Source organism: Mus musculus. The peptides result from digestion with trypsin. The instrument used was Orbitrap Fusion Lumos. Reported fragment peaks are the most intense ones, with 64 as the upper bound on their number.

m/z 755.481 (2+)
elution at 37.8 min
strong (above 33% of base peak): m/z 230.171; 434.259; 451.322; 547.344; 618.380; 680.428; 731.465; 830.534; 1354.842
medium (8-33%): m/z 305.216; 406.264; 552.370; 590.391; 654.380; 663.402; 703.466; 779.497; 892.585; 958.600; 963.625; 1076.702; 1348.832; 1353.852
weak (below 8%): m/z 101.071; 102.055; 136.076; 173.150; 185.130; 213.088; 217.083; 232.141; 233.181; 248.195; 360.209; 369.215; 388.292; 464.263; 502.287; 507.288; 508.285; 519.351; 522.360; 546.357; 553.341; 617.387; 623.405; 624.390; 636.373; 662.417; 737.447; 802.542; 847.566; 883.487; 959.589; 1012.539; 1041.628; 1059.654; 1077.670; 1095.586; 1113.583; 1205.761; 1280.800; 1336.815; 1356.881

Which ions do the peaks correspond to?
451.32 (y1+ +K[+304.2071]), 552.37 (y2+ +T), 680.43 (y3+ +Q), 779.50 (y4+ +V), 892.59 (y5+ +L), 963.63 (y6+ +A), 1076.70 (y7+ +L), 434.26 (b1+ +[+304.2071]-E), 547.34 (b2+ +L), 618.38 (b3+ +A), 731.47 (b4+ +L), 830.53 (b5+ +V), 958.60 (b6+ +Q), 662.42 (y3-H2O+), 663.40 (y3-NH3+), 1041.63 (b7-H2O+), 406.26 (a1+), 519.35 (a2+), 590.39 (a3+), 703.47 (a4+), 802.54 (a5+), 185.13 (int LA), 101.07 (Imm-Q), 102.06 (Imm-E), 305.22 (whole tag)

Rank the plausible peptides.
[+304.2071]-ELALVQTK[+304.2071]
Assignment confidence: 0.99
Alternative assignments: none found

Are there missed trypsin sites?
Missed cleavages: none.

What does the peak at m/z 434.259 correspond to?
At m/z 434.259: b1+, corresponding to the first residue (E), charge 1+.

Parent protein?
E3 ubiquitin-protein ligase NEDD4-like (Nedd4l, Q8CFI0), residues 85 to 92.

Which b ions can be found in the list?
b1, b2, b3, b4, b5 and b6.